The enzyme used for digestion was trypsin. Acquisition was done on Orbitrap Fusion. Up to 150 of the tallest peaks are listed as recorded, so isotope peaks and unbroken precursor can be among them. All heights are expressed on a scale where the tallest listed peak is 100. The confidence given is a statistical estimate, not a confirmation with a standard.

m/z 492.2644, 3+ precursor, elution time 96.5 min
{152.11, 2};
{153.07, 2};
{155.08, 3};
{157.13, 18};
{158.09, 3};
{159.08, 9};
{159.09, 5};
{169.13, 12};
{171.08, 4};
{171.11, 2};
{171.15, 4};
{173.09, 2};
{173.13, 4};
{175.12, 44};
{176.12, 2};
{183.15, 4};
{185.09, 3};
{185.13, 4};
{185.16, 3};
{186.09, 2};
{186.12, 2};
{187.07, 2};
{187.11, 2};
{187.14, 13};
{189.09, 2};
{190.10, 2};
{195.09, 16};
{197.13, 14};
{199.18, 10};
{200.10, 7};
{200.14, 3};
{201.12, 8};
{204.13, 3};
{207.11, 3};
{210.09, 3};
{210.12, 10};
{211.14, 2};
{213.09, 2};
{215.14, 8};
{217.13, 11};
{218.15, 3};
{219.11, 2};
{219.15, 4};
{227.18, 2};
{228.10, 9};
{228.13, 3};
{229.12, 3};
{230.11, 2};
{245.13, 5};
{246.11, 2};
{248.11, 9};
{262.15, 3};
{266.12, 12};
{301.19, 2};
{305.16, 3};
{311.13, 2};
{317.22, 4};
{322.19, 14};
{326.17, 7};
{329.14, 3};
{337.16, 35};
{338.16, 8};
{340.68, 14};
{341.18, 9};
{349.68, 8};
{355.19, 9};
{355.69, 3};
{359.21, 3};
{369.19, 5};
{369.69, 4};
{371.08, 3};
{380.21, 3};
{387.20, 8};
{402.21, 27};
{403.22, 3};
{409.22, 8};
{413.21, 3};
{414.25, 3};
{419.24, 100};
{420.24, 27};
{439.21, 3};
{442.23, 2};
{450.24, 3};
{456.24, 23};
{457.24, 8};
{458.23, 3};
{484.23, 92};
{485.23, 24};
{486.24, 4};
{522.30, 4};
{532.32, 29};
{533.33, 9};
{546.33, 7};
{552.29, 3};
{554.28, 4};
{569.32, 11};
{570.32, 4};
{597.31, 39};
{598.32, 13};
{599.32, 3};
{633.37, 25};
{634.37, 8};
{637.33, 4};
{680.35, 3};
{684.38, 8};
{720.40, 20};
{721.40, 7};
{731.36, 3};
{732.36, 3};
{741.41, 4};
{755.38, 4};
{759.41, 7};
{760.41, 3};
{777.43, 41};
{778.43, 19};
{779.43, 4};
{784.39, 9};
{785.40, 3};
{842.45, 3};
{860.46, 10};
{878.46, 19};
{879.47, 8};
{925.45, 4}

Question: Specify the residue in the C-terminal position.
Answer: The residue is arginine (R).

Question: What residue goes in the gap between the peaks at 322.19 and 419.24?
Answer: A gap of 97.05 fits proline (P), residue mass 97.05.

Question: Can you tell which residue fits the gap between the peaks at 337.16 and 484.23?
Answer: The two peaks differ by 147.07; this matches phenylalanine (F), residue mass 147.07.

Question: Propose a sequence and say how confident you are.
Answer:
1) HGAAFLTGSTLPFR - 0.99

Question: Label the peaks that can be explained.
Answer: 175.12 y1, 322.19 y2, 419.24 y3, 210.12 y3^2, 532.32 y4, 633.37 y5, 720.40 y6, 777.43 y7, 878.46 y8, 195.09 b2, 266.12 b3, 337.16 b4, 484.23 b5, 597.31 b6, 349.68 b7^2, 755.38 b8, 158.09 y1-NH3, 305.16 y2-NH3, 402.21 y3-NH3, 759.41 y7-H2O, 380.21 y7-H2O^2, 860.46 y8-H2O, 248.11 b3-H2O, 680.35 b7-H2O, 340.68 b7-H2O^2, 369.19 b8-H2O^2, 925.45 b10-H2O, 456.24 a5, 569.32 a6, 159.08 internal-TG, 171.08 internal-ST-H2O, 183.15 internal-LP-CO, 187.14 internal-LT-CO, 189.09 internal-ST, 197.13 internal-LT-H2O, 200.10 internal-GAA, 211.14 internal-LP, 215.14 internal-LT, 217.13 internal-PF-CO, 219.11 internal-AF, 228.10 internal-TGS-H2O, 245.13 internal-PF, 246.11 internal-TGS, 176.12 y1+i, 338.16 b4+i, 341.18 b7-H2O^2+i, 369.69 b8-H2O^2+i, 403.22 y3-NH3+i, 420.24 y3+i, 457.24 a5+i, 485.23 b5+i, 486.24 b5+2i, 533.33 y4+i, 598.32 b6+i, 599.32 b6+2i, 634.37 y5+i, 721.40 y6+i, 760.41 y7-H2O+i, 778.43 y7+i, 779.43 y7+2i, 879.47 y8+i

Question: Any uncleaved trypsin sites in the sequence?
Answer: Missed sites: 0.